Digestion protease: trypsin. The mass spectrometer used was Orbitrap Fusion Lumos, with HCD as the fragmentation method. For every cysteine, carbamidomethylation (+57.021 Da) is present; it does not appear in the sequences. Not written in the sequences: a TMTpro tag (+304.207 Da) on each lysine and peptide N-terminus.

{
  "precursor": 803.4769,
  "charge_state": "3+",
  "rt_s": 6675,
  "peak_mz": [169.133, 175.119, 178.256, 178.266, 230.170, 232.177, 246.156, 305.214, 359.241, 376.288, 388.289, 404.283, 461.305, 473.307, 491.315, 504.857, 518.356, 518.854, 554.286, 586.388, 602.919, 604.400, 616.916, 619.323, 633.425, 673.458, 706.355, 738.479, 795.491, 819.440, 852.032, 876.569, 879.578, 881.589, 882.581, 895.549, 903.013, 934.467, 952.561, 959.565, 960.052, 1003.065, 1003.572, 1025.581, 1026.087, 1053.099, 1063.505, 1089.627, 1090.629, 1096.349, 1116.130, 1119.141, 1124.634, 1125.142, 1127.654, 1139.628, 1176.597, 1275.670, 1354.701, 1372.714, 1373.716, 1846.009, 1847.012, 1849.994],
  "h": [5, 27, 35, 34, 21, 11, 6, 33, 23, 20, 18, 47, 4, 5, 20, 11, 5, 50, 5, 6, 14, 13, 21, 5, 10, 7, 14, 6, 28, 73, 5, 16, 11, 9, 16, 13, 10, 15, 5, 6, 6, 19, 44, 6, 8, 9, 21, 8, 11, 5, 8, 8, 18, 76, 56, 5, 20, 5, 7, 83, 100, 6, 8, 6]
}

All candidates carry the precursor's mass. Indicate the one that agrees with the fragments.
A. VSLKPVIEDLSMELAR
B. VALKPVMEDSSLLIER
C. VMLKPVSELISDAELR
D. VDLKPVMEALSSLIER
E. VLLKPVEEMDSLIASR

Answer: A (VSLKPVIEDLSMELAR). Matched b and y ions per candidate: 22 for A, 3 for B, 3 for C, 3 for D and 3 for E.

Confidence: very strong, 99%
Fragment annotation: 175.119 [y1+], 246.156 [y2+], 305.214 [tag ion], 359.241 [y3+], 376.288 [a1+], 404.283 [b1+], 473.307 [b2-H2O+], 491.315 [b2+], 518.854 [b4++], 554.286 [internal PVIED], 586.388 [b3-H2O+], 604.400 [b3+], 616.916 [b6++], 619.323 [y5+], 633.425 [internal SLK], 673.458 [b7++], 706.355 [y6+], 795.491 [b9++], 819.440 [y7+], 852.032 [b10++], 895.549 [b11++], 903.013 [y13++], 934.467 [y8+], 952.561 [b12-NH3++], 1003.065 [y15++], 1003.572 [y15++ isotope], 1063.505 [y9+], 1176.597 [y10+], 1275.670 [y11+], 1354.701 [y12-H2O+], 1372.714 [y12+], 1373.716 [y12+ isotope]